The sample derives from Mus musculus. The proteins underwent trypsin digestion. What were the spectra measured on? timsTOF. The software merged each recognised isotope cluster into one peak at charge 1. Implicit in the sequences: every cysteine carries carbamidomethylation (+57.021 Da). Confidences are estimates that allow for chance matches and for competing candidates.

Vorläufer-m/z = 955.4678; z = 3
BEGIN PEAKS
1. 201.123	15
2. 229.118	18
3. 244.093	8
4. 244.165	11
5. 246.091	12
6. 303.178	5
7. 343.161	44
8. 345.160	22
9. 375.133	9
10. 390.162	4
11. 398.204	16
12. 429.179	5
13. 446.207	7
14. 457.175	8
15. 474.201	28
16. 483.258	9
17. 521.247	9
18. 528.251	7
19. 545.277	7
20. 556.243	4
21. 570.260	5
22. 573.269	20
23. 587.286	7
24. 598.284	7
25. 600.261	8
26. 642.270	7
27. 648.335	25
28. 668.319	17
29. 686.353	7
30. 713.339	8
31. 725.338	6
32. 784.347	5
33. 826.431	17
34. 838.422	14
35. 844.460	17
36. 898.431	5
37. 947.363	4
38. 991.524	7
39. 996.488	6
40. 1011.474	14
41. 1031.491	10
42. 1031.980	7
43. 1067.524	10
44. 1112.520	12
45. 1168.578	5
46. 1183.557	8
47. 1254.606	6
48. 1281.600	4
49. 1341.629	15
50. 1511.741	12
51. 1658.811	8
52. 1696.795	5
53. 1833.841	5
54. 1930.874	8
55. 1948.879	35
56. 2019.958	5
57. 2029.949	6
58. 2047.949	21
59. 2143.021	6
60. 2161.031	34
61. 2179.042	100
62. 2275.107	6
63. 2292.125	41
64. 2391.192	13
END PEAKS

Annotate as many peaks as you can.
483.258 (y4), 598.284 (y5), 784.347 (y7), 1011.474 (y10), 1112.520 (y11), 1183.557 (y12), 1254.606 (y13), 1341.629 (y14), 1511.741 (y16), 1658.811 (y17), 898.431 (y18^2), 2179.042 (y22), 2292.125 (y23), 2391.192 (y24), 229.118 (b2), 343.161 (b3), 474.201 (b4), 573.269 (b5), 686.353 (b6), 2161.031 (y22-H2O), 2275.107 (y23-NH3), 457.175 (b4-NH3), 556.243 (b5-NH3), 201.123 (a2), 446.207 (a4), 545.277 (a5), 244.093 (internal-EN), 246.091 (internal-NM), 345.160 (internal-NMV), 375.133 (internal-ENM), 521.247 (internal-PTQGH), 668.319 (internal-PTQGHF)

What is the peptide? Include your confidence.
VENMVIPTQGHFGISAATGGLADDHDVL (confidence 0.99)

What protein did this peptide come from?
Protein ERGIC-53 (Lman1, Q9D0F3), residues 241 to 268.

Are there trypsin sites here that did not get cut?
There are none.

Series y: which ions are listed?
y4, y5, y7, y10, y11, y12, y13, y14, y16, y17, y18, y22, y23 and y24.